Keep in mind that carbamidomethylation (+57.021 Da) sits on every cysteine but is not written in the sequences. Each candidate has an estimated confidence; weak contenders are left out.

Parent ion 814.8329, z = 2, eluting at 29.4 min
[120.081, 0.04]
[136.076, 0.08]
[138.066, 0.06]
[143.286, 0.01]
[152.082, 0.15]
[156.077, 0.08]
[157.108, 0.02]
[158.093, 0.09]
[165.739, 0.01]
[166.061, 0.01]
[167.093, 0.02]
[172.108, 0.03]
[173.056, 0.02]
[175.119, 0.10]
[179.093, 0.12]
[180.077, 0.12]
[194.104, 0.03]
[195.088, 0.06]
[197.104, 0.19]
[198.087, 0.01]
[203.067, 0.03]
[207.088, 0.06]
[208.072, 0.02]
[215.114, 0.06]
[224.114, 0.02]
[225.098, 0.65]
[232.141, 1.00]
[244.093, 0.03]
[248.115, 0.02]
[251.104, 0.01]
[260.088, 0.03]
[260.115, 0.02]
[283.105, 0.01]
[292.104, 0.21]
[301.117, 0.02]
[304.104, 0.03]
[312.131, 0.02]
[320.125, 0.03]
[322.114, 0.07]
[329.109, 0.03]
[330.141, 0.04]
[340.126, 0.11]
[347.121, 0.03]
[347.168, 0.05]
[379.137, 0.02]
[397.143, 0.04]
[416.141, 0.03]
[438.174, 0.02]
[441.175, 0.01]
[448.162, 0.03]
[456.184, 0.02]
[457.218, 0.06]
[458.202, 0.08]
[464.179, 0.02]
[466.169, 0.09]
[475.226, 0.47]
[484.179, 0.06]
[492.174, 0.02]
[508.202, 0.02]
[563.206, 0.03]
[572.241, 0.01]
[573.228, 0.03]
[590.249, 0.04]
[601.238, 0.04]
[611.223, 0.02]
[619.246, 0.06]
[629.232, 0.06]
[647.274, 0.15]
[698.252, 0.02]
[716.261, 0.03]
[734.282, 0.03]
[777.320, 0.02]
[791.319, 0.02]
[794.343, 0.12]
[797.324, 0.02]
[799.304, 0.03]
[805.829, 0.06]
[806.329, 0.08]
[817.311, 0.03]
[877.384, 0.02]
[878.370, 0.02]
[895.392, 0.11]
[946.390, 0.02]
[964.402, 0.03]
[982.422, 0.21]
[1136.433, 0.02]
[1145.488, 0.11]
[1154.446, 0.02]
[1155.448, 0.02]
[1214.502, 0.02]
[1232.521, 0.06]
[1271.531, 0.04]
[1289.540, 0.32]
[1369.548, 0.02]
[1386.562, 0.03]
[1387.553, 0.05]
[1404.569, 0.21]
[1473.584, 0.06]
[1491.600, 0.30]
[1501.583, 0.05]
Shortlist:
  HSDGSYSTFGDQN[+0.9840]GR [near certain]
Mods: deamidation on N13; Intensity explained: 79%; Backbone bonds with an ion: 14 of 14; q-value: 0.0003; Residues whose order the peaks leave open: none
What each peak is:
175.119: y1+
232.141: y2+
347.168: y3+
475.226: y4+
590.249: y5+
647.274: y6+
794.343: y7+
895.392: y8+
982.422: y9+
1145.488: y10+
1232.521: y11+
1289.540: y12+
1404.569: y13+
1491.600: y14+
225.098: b2+
340.126: b3+
397.143: b4+
484.179: b5+
734.282: b7+
1154.446: b11+
157.108: y1-H2O+
158.093: y1-NH3+
215.114: y2-NH3+
330.141: y3-NH3+
457.218: y4-H2O+
458.202: y4-NH3+
572.241: y5-H2O+
573.228: y5-NH3+
777.320: y7-NH3+
877.384: y8-H2O+
878.370: y8-NH3+
1214.502: y11-H2O+
1271.531: y12-H2O+
1386.562: y13-H2O+
1387.553: y13-NH3+
1473.584: y14-H2O+
207.088: b2-H2O+
322.114: b3-H2O+
379.137: b4-H2O+
466.169: b5-H2O+
629.232: b6-H2O+
716.261: b7-H2O+
817.311: b8-H2O+
1136.433: b11-H2O+
197.104: a2+
312.131: a3+
456.184: a5+
805.829: precursor-H2O++
173.056: int DG
203.067: int SD
244.093: int DQ
251.104: int SY
260.088: int SDG
301.117: int GDQ
320.125: int FGD
347.121: int SDGS
416.141: int GDQN[+0.9840]
120.081: imm. F
136.076: imm. Y
806.329: precursor-H2O++ iso1
1155.448: b11+ iso1

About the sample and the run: Proteins were digested with trypsin. The peptide ions were fragmented by HCD; the mass spectrometer was Q Exactive.